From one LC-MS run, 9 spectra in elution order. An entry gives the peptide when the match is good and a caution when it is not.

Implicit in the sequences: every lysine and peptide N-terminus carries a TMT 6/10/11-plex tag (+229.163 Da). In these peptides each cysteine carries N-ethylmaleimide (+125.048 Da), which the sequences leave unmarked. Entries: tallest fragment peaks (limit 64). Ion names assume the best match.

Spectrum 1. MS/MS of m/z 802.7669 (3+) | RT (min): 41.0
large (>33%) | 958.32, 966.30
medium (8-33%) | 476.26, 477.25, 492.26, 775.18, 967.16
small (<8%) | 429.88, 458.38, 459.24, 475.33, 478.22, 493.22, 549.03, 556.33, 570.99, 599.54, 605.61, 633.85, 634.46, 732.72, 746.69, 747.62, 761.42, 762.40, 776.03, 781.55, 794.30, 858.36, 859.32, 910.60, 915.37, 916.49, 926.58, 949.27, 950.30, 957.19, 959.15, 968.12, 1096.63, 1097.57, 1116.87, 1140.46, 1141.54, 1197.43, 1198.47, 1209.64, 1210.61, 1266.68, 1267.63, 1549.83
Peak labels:
m/z 476.26: y4
m/z 858.36: y8
m/z 915.37: y9
m/z 1140.46: y11
m/z 570.99: y11^2+
m/z 1197.43: y12
m/z 599.54: y12^2+
m/z 556.33: b3
m/z 1096.63: b9
m/z 1209.64: b10
m/z 1266.68: b11
m/z 633.85: b11^2+
m/z 775.18: b14^2+
m/z 966.30: b18^2+
m/z 477.25: y4 isotope
m/z 859.32: y8 isotope
m/z 916.49: y9 isotope
m/z 1097.57: b9 isotope
m/z 1141.54: y11 isotope
m/z 1210.61: b10 isotope
m/z 1267.63: b11 isotope
Best candidate: RGLP(+15.99)GALGEIGPQGPP(+15.99)GDPGFR
Est. probability: 40%
Close rivals: RGLP(+15.99)GALGEIGPQGPPGDP(+15.99)GFR, 25%
The peaks do not settle the modification site.

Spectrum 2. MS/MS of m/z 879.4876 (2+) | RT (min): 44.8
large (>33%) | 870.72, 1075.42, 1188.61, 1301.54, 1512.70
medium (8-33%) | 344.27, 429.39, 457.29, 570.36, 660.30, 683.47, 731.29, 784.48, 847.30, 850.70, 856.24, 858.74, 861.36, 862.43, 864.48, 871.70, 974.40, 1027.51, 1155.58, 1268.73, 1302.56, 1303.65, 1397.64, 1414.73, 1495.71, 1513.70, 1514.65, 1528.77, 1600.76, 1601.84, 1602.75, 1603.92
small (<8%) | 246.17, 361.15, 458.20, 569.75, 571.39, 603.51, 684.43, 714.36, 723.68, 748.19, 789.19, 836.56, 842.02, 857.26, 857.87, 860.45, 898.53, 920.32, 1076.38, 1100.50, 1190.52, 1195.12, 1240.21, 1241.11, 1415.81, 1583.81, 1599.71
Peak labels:
m/z 246.17: y2
m/z 361.15: y3
m/z 731.29: y6
m/z 860.45: y7
m/z 974.40: y8
m/z 1075.42: y9
m/z 1188.61: y10
m/z 1301.54: y11
m/z 1414.73: y12
m/z 344.27: b1
m/z 457.29: b2
m/z 570.36: b3
m/z 683.47: b4
m/z 784.48: b5
m/z 898.53: b6
m/z 1027.51: b7
m/z 1155.58: b8
m/z 1268.73: b9
m/z 1512.70: b11
m/z 1583.81: b12
m/z 714.36: y6-NH3
m/z 1495.71: b11-NH3
m/z 429.39: a2
m/z 1397.64: y12-NH3 or b10
m/z 870.72: prec-H2O^2+
m/z 458.20: b2 isotope
m/z 571.39: b3 isotope
m/z 684.43: b4 isotope
m/z 1076.38: y9 isotope
m/z 1302.56: y11 isotope
m/z 1415.81: y12 isotope
m/z 1513.70: b11 isotope
Best candidate: NILLTNEQLEN(+0.98)AR
Est. probability: 99%
Close rivals: none
Mods: deamidation on N11; Molecular formula: C72[13C]4H129N20[15N]O26; Calculated monoisotopic mass: 1756.9522 Da; Precursor error: +4.8 ppm; Bonds covered: 12 of 12

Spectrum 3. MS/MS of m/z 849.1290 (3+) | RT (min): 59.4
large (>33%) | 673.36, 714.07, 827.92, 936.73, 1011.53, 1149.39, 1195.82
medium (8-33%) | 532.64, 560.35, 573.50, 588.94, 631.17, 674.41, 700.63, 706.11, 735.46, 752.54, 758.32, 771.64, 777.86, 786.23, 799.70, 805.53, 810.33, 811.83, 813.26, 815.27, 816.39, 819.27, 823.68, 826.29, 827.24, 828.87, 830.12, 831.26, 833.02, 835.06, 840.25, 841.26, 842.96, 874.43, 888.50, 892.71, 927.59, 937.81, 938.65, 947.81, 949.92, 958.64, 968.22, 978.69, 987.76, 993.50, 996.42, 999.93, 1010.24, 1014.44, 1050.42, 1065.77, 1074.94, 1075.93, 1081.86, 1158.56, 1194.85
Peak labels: -
Best candidate: unknown

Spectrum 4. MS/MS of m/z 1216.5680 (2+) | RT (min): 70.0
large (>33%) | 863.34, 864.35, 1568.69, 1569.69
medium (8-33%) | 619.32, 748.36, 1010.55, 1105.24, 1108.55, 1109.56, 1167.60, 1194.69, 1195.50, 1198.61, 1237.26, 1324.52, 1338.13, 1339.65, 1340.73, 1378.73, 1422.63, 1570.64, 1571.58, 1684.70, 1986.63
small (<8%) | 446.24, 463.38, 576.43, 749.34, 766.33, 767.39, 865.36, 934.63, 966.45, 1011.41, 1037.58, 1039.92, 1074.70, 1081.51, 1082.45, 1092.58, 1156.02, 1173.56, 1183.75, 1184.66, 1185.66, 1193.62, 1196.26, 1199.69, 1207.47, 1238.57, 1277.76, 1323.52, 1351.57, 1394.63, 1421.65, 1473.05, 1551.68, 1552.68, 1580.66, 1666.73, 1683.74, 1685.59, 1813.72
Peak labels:
m/z 446.24: y4
m/z 1109.56: y10
m/z 1238.57: y11
m/z 1351.57: y12
m/z 1422.63: y13
m/z 1569.69: y14
m/z 1684.70: y15
m/z 1813.72: y16
m/z 1037.58: y18^2+
m/z 619.32: b3
m/z 748.36: b4
m/z 863.34: b5
m/z 1010.55: b6
m/z 1081.51: b7
m/z 1194.69: b8
m/z 1323.52: b9
m/z 1394.63: b10
m/z 1986.63: b15
m/z 1092.58: y10-NH3
m/z 1666.73: y15-H2O
m/z 1207.47: prec-H2O^2+
m/z 749.34: b4 isotope
m/z 864.35: b5 isotope
m/z 1011.41: b6 isotope
m/z 1082.45: b7 isotope
m/z 1195.50: b8 isotope
m/z 1570.64: y14 isotope
m/z 1685.59: y15 isotope
Best candidate: EMEEN(+0.98)FALEAANYEDTIGR
Est. probability: 99%
Close rivals: none
Mods: deamidation on N5; Molecular formula: C101[13C]4H159N24[15N]O39S; Calculated monoisotopic mass: 2431.1052 Da; Precursor error: +6.7 ppm; Bonds covered: 10 of 18

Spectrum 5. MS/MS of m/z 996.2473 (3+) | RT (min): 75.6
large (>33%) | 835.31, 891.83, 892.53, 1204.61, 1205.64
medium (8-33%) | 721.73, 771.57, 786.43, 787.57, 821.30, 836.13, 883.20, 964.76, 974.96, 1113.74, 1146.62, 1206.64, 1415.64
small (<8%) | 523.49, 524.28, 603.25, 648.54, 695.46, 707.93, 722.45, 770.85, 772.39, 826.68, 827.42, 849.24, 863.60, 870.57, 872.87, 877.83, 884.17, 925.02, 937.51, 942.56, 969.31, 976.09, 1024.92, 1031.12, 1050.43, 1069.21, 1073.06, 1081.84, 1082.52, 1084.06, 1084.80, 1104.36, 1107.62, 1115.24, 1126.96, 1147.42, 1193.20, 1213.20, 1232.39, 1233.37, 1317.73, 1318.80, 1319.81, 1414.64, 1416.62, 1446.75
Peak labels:
m/z 523.49: y2
m/z 695.46: y4
m/z 937.51: y6
m/z 1107.62: y8
m/z 1204.61: y9
m/z 1317.73: y10
m/z 974.96: y16^2+
m/z 835.31: b11^2+
m/z 891.83: b12^2+
m/z 1081.84: b16^2+
m/z 1146.62: b17^2+
m/z 1232.39: b19^2+
m/z 721.73: b16^3+ or b9^2+
m/z 1205.64: y9 isotope
m/z 1318.80: y10 isotope
Best candidate: SKLNHNAAFVQIPIGLEGDFK picked at isotope +1
Est. probability: 60%
Close rivals: SKLNHN(+0.98)AAFVQIPIGLEGDFK, 25%; SKLN(+0.98)HNAAFVQIPIGLEGDFK, 10%
Either deamidation, or the instrument picked a heavier isotope.

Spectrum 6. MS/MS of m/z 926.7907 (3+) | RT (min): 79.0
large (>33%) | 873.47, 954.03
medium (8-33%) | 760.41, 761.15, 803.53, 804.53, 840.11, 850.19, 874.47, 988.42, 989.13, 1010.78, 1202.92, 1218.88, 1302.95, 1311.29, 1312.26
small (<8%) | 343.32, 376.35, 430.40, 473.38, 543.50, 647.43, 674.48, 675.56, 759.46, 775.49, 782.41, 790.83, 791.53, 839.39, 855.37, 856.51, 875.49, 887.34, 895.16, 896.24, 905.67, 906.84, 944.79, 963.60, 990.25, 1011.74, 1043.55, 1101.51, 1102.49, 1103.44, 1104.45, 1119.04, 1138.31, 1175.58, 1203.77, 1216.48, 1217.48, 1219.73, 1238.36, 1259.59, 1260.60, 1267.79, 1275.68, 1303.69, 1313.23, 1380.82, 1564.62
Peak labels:
m/z 759.46: y7
m/z 873.47: y8
m/z 1101.51: y10
m/z 1216.48: y11
m/z 760.41: y13^2+
m/z 1218.88: y21^2+
m/z 343.32: b1
m/z 430.40: b2
m/z 543.50: b3
m/z 674.48: b4
m/z 803.53: b5
m/z 1259.59: b9
m/z 839.39: b12^2+
m/z 896.24: b13^2+
m/z 1010.78: b15^2+
m/z 1138.31: b18^2+
m/z 1202.92: b19^2+
m/z 1238.36: b20^2+
m/z 1302.95: b21^2+
m/z 855.37: y8-H2O
m/z 856.51: y8-NH3
m/z 775.49: a5
m/z 988.42: y9 or y17^2+
m/z 675.56: b4 isotope
m/z 804.53: b5 isotope
m/z 874.47: y8 isotope
m/z 1102.49: y10 isotope
m/z 1217.48: y11 isotope
m/z 1260.60: b9 isotope
Best candidate: LSLMEPESE(+14.02)FRDIDNPSAEAER
Est. probability: 55%
Close rivals: LSLMEPE(+14.02)SEFRDIDNPSAEAER, 30%
The peaks do not settle the modification site.

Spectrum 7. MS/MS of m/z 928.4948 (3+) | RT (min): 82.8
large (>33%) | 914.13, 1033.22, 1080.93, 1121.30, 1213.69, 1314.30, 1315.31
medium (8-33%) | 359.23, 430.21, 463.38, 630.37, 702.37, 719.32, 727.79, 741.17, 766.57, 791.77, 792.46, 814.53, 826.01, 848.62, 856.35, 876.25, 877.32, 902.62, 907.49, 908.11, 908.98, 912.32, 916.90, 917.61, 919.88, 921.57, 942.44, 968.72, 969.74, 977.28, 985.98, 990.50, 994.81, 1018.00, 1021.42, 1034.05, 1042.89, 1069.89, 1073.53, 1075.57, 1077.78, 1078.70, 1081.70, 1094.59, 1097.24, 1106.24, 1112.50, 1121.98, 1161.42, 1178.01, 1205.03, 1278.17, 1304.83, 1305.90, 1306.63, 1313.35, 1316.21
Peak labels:
m/z 463.38: y2
m/z 719.32: y4
m/z 856.35: y12^2+
m/z 921.57: y13^2+
m/z 985.98: y14^2+
m/z 1021.42: y15^2+
m/z 1077.78: y16^2+
m/z 1121.30: y17^2+
m/z 1178.01: y18^2+
m/z 359.23: b1
m/z 430.21: b2
m/z 630.37: b4
m/z 814.53: b6
m/z 942.44: b7
m/z 1073.53: b8
m/z 741.17: b11^2+
m/z 968.72: b15^2+
m/z 1033.22: b16^2+
m/z 1097.24: b17^2+
m/z 1161.42: b18^2+
m/z 702.37: y4-NH3
m/z 791.77: y11^2+ or b12^2+
Best candidate: EALSLAQMQEQTLQLEQQSK and a sodium ion in place of a proton (+21.982 Da), position not fixed by the fragments
Est. probability: 90%
Close rivals: none

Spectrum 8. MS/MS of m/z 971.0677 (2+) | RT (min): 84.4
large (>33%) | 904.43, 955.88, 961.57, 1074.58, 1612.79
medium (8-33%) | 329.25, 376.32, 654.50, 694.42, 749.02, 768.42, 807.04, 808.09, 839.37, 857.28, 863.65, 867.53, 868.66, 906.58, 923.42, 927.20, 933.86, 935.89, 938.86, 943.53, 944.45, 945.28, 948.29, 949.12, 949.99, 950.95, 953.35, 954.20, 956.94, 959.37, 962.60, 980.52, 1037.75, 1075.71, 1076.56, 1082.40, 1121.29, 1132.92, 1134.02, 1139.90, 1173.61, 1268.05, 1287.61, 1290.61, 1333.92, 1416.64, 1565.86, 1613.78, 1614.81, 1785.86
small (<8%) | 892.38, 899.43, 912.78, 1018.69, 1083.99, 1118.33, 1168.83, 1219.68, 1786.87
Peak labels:
m/z 376.32: y1
m/z 694.42: y5
m/z 904.43: y7
m/z 961.57: y8
m/z 1074.58: y9
m/z 1173.61: y10
m/z 1287.61: y11
m/z 1416.64: y12
m/z 1612.79: y14
m/z 807.04: y14^2+
m/z 329.25: b1
m/z 654.50: b4
m/z 768.42: b5
m/z 867.53: b6
m/z 980.52: b7
m/z 1565.86: b14
m/z 943.53: y8-H2O
m/z 1219.68: a10
m/z 868.66: b6 isotope
m/z 962.60: y8 isotope
m/z 1075.71: y9 isotope
m/z 1613.78: y14 isotope
Best candidate: VPVENVLGE(-18.01)VGGGFK
Est. probability: 85%
Close rivals: none
Mods: dehydration on E9; Molecular formula: C84[13C]8H147N19[15N]2O24; Calculated monoisotopic mass: 1940.1137 Da; Precursor error: +3.7 ppm; Bonds covered: 9 of 14

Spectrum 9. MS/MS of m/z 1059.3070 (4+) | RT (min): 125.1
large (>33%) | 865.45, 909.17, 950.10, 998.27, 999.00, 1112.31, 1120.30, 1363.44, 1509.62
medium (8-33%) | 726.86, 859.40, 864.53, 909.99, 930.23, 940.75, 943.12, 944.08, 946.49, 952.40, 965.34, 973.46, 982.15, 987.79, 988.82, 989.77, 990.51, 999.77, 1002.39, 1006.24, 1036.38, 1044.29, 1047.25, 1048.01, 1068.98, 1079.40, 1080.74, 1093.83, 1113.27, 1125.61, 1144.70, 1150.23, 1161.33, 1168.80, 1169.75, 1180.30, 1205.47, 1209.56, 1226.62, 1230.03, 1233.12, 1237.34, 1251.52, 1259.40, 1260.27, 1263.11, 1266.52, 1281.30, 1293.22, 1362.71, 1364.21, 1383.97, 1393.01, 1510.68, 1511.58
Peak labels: -
Best candidate: unassigned

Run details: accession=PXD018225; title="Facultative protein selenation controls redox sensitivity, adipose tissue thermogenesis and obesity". Derived from Mus musculus. Protease: trypsin. Instrument: LTQ Orbitrap Velos; fragmentation: CID. The fragment scans are low resolution (about ±0.5 m/z).